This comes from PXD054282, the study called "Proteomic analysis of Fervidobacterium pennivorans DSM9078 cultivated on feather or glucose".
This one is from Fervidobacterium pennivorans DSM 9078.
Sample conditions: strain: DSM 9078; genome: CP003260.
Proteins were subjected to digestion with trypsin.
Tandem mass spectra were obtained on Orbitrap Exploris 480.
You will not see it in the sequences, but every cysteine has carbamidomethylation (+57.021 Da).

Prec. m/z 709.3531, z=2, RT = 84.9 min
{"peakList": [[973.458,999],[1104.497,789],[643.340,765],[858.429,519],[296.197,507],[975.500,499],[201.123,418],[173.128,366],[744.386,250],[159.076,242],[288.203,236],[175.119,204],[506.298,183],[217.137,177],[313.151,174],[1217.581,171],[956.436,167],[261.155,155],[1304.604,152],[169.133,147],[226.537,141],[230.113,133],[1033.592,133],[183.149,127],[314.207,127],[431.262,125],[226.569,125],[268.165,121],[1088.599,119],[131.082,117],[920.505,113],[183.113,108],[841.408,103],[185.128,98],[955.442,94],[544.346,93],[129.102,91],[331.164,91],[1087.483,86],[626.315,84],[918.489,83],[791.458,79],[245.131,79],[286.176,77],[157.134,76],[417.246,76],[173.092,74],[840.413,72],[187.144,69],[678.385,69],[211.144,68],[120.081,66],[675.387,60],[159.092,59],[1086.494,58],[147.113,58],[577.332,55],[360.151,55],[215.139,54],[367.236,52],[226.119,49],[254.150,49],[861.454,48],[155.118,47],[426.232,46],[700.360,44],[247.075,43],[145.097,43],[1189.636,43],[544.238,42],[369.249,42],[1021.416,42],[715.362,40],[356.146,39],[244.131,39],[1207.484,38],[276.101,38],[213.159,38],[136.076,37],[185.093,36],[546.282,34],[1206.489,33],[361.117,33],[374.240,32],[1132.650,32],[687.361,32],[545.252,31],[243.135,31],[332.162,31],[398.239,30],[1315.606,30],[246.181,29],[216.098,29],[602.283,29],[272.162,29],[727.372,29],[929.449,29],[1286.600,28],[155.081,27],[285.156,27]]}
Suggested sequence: LSLMDNTPEEIR
ID confidence: 0.99
Close rivals: none
Formula: C59H100N16O22S; Calculated mass: 1416.6919 Da; Precursor mass error: -0.2 ppm; Explained intensity: 58%; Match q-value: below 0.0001; Measured neutral mass: 1416.692 Da; Specificity: one end was not made by the enzyme
Fragment ions: 973.458 is y8 | 1104.497 is y9 | 643.340 is y5 | 858.429 is y7 | 296.197 is b3-H2O | 201.123 is b2 | 173.128 is a2 | 744.386 is y6 | 288.203 is y2 | 175.119 is y1 | 217.137 is LM-CO internal | 313.151 is NTP internal | 1217.581 is y10 | 956.436 is y8-NH3 | 1304.604 is y11 | 314.207 is b3 | 183.113 is b2-H2O | 841.408 is y7-NH3 | 955.442 is y8-H2O | 626.315 is y5-NH3 | 245.131 is LM internal | 417.246 is y3 | 840.413 is y7-H2O | 1086.494 is y9-H2O | 215.139 is EI-CO internal | 247.075 is MD internal | 544.238 is y9-NH3²⁺ | 356.146 is PEE internal | 546.282 is y4 | 361.117 is MDN internal | 243.135 is EI internal | 332.162 is SLM internal | 216.098 is NT internal | 1286.600 is y11-H2O